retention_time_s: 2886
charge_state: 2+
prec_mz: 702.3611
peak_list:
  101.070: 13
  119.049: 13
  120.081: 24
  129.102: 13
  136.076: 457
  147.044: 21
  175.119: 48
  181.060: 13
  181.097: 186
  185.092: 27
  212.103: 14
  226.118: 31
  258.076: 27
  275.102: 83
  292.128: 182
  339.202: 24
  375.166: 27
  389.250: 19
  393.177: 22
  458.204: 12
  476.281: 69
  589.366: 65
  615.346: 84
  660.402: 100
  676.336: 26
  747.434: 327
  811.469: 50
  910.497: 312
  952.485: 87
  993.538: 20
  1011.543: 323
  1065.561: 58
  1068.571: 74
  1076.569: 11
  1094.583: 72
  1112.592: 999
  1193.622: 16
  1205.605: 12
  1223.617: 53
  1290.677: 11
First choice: YQTTYSALSTLR (0.99)
Modified residues: none
Formula: C62H98N16O21
Theoretical neutral mass: 1402.7092 Da
Share of listed intensity explained: 79%
Bonds covered: 9 of 11
From protein: Paramyosin (A0A3Q0KEE5)
Protein positions: 477-488
Fragment matches: y1 (175.119), y3 (389.250), y4 (476.281), y5 (589.366), y6 (660.402), y7 (747.434), y8 (910.497), y9 (1011.543), y10 (1112.592), b2 (292.128), b3 (393.177), y9-H2O (993.538), y10-H2O (1094.583), y11-NH3 (1223.617), b2-NH3 (275.102), b3-H2O (375.166), imm. Q (101.070), imm. Y (136.076)

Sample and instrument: Species sampled: Schistosoma mansoni. Recorded for this sample: material: esophageal fragment of adult worm; time: adult, 45 days after mouse infection. Proteins were digested with trypsin. The instrument in this experiment was Q Exactive HF.